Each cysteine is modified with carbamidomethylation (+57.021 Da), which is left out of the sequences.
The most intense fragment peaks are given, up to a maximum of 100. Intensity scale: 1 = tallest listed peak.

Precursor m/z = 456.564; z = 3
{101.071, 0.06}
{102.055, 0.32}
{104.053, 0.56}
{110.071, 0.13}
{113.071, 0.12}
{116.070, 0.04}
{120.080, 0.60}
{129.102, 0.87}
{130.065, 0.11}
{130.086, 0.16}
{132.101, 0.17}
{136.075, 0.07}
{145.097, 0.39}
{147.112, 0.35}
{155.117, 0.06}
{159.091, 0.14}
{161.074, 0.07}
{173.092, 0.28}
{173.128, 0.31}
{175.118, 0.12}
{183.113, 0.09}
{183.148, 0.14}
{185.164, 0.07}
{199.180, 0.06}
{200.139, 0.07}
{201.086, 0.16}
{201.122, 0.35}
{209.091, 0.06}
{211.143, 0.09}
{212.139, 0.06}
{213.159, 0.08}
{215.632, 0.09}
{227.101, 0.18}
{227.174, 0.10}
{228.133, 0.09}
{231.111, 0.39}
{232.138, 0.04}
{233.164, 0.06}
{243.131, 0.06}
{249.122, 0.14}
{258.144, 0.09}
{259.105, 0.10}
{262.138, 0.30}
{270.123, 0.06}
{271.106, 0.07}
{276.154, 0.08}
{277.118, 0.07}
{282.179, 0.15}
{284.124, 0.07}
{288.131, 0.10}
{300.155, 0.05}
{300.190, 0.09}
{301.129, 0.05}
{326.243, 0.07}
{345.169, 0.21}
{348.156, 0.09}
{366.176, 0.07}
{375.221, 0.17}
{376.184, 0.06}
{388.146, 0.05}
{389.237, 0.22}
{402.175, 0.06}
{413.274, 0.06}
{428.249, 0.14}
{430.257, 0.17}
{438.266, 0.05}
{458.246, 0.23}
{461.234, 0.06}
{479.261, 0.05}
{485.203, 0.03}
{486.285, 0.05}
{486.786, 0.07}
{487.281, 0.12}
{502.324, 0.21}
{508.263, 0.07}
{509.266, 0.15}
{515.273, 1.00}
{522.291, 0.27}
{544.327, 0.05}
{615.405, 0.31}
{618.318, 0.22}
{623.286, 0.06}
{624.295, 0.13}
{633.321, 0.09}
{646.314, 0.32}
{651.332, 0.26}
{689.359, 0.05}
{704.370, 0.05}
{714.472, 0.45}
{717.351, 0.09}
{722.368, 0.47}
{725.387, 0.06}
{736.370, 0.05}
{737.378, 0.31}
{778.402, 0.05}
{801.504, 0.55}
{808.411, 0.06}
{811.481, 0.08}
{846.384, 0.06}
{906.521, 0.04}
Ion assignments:
147.112  y1 +K
262.138  y2 +D
375.221  y3 +L
522.291  y4 +F
651.332  y5 +E
722.368  y6 +A
345.169  b3 +RMG
515.273  b5 +IG
258.144  b5++
646.314  b6 +M
717.351  b7 +A
846.384  b8 +E
129.102  y1-H2O
130.086  y1-NH3
633.321  y5-H2O
487.281  a5
618.318  a6
689.359  a7
228.133  internal GIG
348.156  internal AEF
376.184  internal FLD
461.234  internal AEFL
102.055  immonium E
104.053  immonium M
120.080  immonium F
First choice: RMGIGMAEFLDK
Certainty: 99%
Modifications: none; Theoretical neutral mass: 1366.6737 Da

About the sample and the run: Organism of origin: Homo sapiens. Recorded for this sample: strain: K562; treatment: none (nuclear proteome); extract: nuclear extract, FASP digest; method: label-free, SAX fractionation; fraction: SAX pH 8. The digestion used trypsin. Fragmentation | HCD.